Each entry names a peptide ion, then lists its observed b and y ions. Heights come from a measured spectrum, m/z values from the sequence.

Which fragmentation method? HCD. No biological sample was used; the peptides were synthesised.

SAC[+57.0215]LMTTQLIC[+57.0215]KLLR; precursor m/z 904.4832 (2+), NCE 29
159.076 [4] (b2)
175.119 [26] (y1)
288.203 [16] (y2)
319.107 [52] (b3)
401.287 [15] (y3)
432.191 [34] (b4)
529.382 [6] (y4)
563.232 [15] (b5)
623.371 [13] (y10^2)
688.891 [18] (y11^2)
689.413 [49] (y5)
745.433 [26] (y12^2)
802.497 [33] (y6)
825.449 [59] (y13^2)
915.581 [38] (y7)
1006.470 [6] (b9)
1043.639 [45] (y8)
1144.687 [61] (y9)
1245.735 [100] (y10)
1376.775 [72] (y11)
1489.859 [24] (y12)

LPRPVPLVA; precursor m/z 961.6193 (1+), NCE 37
189.123 [11] (y2)
211.144 [97] (b2)
367.245 [100] (b3)
399.260 [81] (y4)
498.329 [9] (y5)
563.366 [25] (b5)
595.381 [15] (y6)
751.482 [37] (y7)
773.503 [13] (b7)
848.535 [17] (y8)
872.572 [18] (b8)

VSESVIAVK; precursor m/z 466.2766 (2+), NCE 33
147.113 [22] (y1)
187.108 [32] (b2)
246.181 [20] (y2)
316.150 [10] (b3)
317.218 [44] (y3)
403.182 [15] (b4)
430.302 [31] (y4)
529.371 [11] (y5)
616.403 [46] (y6)
686.372 [3] (b7)
745.445 [51] (y7)
832.477 [100] (y8)

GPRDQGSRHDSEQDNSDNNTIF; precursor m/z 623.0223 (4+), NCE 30
166.086 [100] (y1)
279.170 [25] (y2)
369.508 [3] (b10^3)
398.518 [7] (b11^3)
426.210 [19] (b4)
427.715 [4] (b8^2)
441.533 [18] (b12^3)
484.219 [47] (b13^3)
496.244 [7] (b9^2)
522.561 [36] (b14^3)
553.758 [40] (b10^2)
554.268 [15] (b5)
560.575 [29] (b15^3)
589.586 [22] (b16^3)
597.274 [19] (b11^2)
627.928 [60] (b17^3)
661.795 [53] (b12^2)
665.943 [79] (b18^3)
703.957 [83] (b19^3)
725.825 [33] (b13^2)
726.969 [15] (y19^3)
737.640 [90] (b20^3)
775.334 [6] (b21^3)
783.338 [53] (b14^2)
840.359 [28] (b15^2)
883.875 [8] (b16^2)
941.389 [49] (b17^2)
998.410 [38] (b18^2)
1055.432 [11] (b19^2)
1105.956 [8] (b20^2)

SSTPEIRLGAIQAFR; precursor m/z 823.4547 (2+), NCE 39
175.071 [22] (b2)
175.119 [100] (y1)
276.119 [4] (b3)
322.187 [13] (y2)
373.172 [2] (b4)
393.224 [13] (y3)
502.214 [4] (b5)
516.309 [3] (y9^2)
521.283 [12] (y4)
572.851 [50] (y10^2)
615.298 [2] (b6)
634.367 [10] (y5)
685.899 [13] (y12^2)
705.404 [11] (y6)
736.423 [2] (y13^2)
762.426 [62] (y7)
771.400 [9] (b7)
875.510 [53] (y8)
884.484 [2] (b8)
941.505 [3] (b9)
1012.542 [12] (b10)
1125.626 [8] (b11)
1253.685 [7] (b12)
1324.722 [4] (b13)
1370.790 [2] (y12)
1471.790 [3] (b14)

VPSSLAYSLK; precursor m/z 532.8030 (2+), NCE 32
147.113 [6] (y1)
197.128 [8] (b2)
260.197 [2] (y2)
284.160 [1] (b3)
347.229 [6] (y3)
483.269 [100] (y9^2)
510.292 [7] (y4)
581.329 [11] (y5)
694.413 [7] (y6)
781.445 [24] (y7)
868.477 [53] (y8)
965.530 [20] (y9)